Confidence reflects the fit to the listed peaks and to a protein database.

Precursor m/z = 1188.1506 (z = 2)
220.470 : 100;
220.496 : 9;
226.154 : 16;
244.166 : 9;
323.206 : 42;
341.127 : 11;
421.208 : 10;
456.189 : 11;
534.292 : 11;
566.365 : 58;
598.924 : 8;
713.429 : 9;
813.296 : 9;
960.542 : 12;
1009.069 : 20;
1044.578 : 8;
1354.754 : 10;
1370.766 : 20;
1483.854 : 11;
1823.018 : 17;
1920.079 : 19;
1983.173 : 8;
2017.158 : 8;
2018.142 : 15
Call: PTC(cam)PPPELLGGPSVFIFPPKPK [strong]
Monoisotopic mass: 2374.2759 Da
Mass error: +4.5 ppm
Share of listed intensity explained: 58%
Bonds covered: 8 of 21
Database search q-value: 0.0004
Precursor neutral mass: 2374.287 Da
Explained peaks: 226.154 y2-H2O; 244.166 y2; 323.206 PPK internal; 341.127 b3-H2O; 456.189 b4; 566.365 y5; 713.429 y6; 960.542 y18^2; 1009.069 y19^2; 1370.766 y13; 1483.854 y14; 1823.018 y17; 1920.079 y18; 2017.158 y19

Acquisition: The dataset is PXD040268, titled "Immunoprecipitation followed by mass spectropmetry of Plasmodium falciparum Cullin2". Sample origin: Plasmodium falciparum 3D7. Experimental condition: material: asexual blood-stage parasites (saponin-isolated); extract: anti-HA immunoprecipitate. Protein cleavage by trypsin. Data were collected with HCD fragmentation on Q Exactive HF.